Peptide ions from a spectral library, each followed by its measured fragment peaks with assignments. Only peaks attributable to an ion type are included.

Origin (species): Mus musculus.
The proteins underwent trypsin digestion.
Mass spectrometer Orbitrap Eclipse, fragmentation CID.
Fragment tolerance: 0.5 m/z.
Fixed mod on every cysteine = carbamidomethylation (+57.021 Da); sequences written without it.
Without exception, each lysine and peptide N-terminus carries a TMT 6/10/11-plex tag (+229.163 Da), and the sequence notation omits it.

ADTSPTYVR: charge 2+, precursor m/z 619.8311
[416.2] 17 b2
[610.8] 100 precursor-H2O++
[635.4] 6 y5
[774.5] 6 a6
[784.5] 5 b6-H2O
[823.5] 26 y7
[938.6] 6 y8
[965.5] 12 b7
[1064.6] 9 b8
Chance of being right: 0.99

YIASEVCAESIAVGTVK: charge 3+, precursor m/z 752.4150
[376.3] 82 y1
[377.3] 9 y1 iso1
[475.3] 27 y2
[476.3] 6 y2 iso1
[576.4] 26 y3
[615.4] 32 y4-H2O
[626.9] 14 b9++
[633.4] 49 y4
[634.4] 10 y4 iso1
[661.5] 24 b10-H2O++
[670.4] 15 b10++
[714.5] 18 y5-H2O
[727.0] 14 b11++
[732.5] 15 y5
[762.5] 76 b12++
[785.5] 12 y6-H2O
[812.1] 100 b13++
[840.9] 17 b14++
[890.9] 26 b15++
[940.6] 28 b16++
[1321.7] 6 b10-H2O
Chance of being right: 0.99

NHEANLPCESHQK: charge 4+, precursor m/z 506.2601
[305.8] 17 b3++
[341.3] 17 b4++
[344.3] 5 b1
[364.8] 11 y4++
[372.2] 11 y7+++
[376.2] 7 y1
[398.3] 39 b5++
[454.8] 30 b6++
[481.3] 11 b2
[557.9] 100 y7++
[614.5] 9 y8++
[647.9] 3 b9++
[671.6] 34 y9++
[706.8] 13 y10++
[908.6] 4 b6
Chance of being right: 0.99

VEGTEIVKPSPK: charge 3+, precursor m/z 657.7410
[376.3] 33 y1
[458.3] 22 b2
[473.4] 100 y2
[507.9] 31 y5++
[557.5] 34 y6++
[614.0] 61 y7++
[745.5] 21 b5
[757.6] 33 y10++
[798.4] 15 b11++
[821.9] 36 y11++
[858.5] 26 b6
[957.7] 22 b7
Chance of being right: 0.99

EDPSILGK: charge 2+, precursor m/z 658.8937
[376.3] 7 y1
[433.4] 10 y2
[474.3] 84 b2
[475.2] 5 b2 iso1
[546.3] 9 y3
[649.7] 13 precursor-H2O++
[771.4] 5 b5
[843.6] 100 y6
[884.6] 5 b6
Chance of being right: 0.90

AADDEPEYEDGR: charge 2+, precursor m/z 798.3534
[232.2] 18 y2
[347.2] 8 y3
[372.3] 8 b2
[487.2] 32 b3
[602.3] 63 b4
[639.2] 16 y5
[640.3] 5 y5 iso1
[731.4] 29 b5
[789.3] 13 precursor-H2O++
[865.4] 30 y7
[957.5] 20 b7
[976.4] 8 y8-H2O
[994.5] 47 y8
[1109.4] 35 y9
[1249.5] 19 b9
[1295.5] 9 y11
[1364.6] 100 b10
Chance of being right: 0.99